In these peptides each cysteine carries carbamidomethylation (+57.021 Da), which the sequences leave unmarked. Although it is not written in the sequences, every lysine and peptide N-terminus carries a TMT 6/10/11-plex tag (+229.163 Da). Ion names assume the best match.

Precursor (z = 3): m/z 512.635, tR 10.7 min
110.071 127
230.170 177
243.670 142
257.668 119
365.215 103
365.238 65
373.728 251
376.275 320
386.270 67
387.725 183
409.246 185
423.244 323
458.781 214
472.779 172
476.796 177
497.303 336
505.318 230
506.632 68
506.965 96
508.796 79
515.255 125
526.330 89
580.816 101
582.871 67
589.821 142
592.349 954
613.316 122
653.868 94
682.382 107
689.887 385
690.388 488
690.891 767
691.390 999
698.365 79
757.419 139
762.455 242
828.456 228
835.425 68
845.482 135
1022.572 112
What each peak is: y1 +K 376.28, y2 +E 505.32, y3 +S 592.35, y5 +AV 762.46, y7 +PY 1022.57, b1 +R 386.27, b2^2 +Q 257.67, b4^2 +PY 387.73, b5 +A 845.48, b5^2 423.24, b6^2 +V 472.78, b8^2 +SE 580.82, b2-NH3 497.30, b4-NH3 757.42, b5-NH3 828.46, prec-H2O^3 506.63, prec-NH3^3 506.97, tag ion 230.17
Peptide call: RQPYAVSEK
Confidence in the match: 99%
Modified residues: only the fixed ones | Molecular formula: C63[13C]8H116N16[15N]2O19 | Explained intensity: 45% | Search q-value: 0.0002 | Protein: 60S ribosomal protein L4-like protein (CTHT_0061540, G0SFC3) | Taxon: Chaetomium thermophilum | Neutral mass: 1534.883 Da | Order taken from the database: P3-Y4

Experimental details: Sample species: Thermochaetoides thermophila. The sample: strain: CGMCC 3.17990; material: mycelium; medium: CCM medium; time: 3 days growth; temperature: 30, 50 and 55 °C mixed in one TMT set; fraction: 9. The peptides come from proteins digested with trypsin. Fragmentation: HCD; instrument: Q Exactive Plus.